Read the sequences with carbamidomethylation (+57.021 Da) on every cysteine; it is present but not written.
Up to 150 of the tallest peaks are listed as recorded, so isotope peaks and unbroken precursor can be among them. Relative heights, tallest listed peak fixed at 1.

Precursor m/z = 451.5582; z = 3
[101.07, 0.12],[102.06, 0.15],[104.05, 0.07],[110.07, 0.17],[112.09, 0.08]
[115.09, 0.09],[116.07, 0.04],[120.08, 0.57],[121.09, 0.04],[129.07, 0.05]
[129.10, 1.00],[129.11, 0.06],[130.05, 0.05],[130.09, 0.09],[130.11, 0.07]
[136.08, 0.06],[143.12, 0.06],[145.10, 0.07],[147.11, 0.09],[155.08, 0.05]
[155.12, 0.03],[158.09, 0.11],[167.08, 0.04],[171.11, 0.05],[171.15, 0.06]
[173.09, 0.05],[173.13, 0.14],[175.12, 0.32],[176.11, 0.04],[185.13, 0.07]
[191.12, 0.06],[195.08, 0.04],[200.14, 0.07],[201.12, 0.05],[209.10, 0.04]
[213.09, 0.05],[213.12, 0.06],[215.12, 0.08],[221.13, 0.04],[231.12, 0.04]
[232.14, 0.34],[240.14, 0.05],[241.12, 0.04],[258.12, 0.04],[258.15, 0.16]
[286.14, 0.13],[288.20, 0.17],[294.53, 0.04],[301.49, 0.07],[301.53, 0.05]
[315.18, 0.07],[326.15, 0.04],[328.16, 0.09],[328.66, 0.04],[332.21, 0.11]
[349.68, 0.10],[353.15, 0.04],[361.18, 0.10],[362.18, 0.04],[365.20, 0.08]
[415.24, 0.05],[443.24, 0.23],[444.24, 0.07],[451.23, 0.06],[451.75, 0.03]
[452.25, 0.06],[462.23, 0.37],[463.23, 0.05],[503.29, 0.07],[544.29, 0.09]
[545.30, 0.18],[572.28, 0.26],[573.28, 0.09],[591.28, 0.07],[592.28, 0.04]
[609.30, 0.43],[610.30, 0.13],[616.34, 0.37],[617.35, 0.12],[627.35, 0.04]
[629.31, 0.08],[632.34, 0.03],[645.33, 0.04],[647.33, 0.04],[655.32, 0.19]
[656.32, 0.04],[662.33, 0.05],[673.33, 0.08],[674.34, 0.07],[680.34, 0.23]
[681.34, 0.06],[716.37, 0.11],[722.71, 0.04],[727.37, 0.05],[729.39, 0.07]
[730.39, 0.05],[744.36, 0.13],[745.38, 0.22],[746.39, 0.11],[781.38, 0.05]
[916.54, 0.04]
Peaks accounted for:
m/z 175.12: y1
m/z 232.14: y2
m/z 361.18: y3
m/z 462.23: y4
m/z 609.30: y5
m/z 680.34: y6
m/z 781.38: y7
m/z 315.18: b3
m/z 158.09: b3++
m/z 443.24: b4
m/z 572.28: b5
m/z 673.33: b6
m/z 744.36: b7
m/z 215.12: y2-NH3
m/z 591.28: y5-H2O
m/z 662.33: y6-H2O
m/z 655.32: b6-H2O
m/z 328.16: b6-H2O++
m/z 129.11: a1
m/z 415.24: a4
m/z 544.29: a5
m/z 716.37: a7
m/z 101.07: immonium Q
m/z 102.06: immonium E
m/z 112.09: immonium R-NH3
m/z 120.08: immonium F
m/z 121.09: immonium F iso1
m/z 328.66: b6-H2O++ iso1
m/z 362.18: y3 iso1
m/z 444.24: b4 iso1
m/z 463.23: y4 iso1
m/z 573.28: b5 iso1
m/z 592.28: y5-H2O iso1
m/z 610.30: y5 iso1
m/z 656.32: b6-H2O iso1
m/z 681.34: y6 iso1
First choice: RTGQETAFTEGR - 99%
Modified residues: none
Theoretical neutral mass: 1351.6480 Da
Error: +3.5 ppm
Share of listed intensity explained: 47%
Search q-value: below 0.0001
Protein: Acetyl-coenzyme A synthetase (acs, A0ABY6I953)
Protein positions: 222-233
Precursor neutral mass: 1351.653 Da
Order taken from the database: R1-G3

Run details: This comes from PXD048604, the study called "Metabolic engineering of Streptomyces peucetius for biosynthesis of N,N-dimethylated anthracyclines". Material from Streptomyces peucetius subsp. caesius was analysed. Proteins were subjected to digestion with trypsin. Instrument = Q Exactive HF; fragmentation = HCD.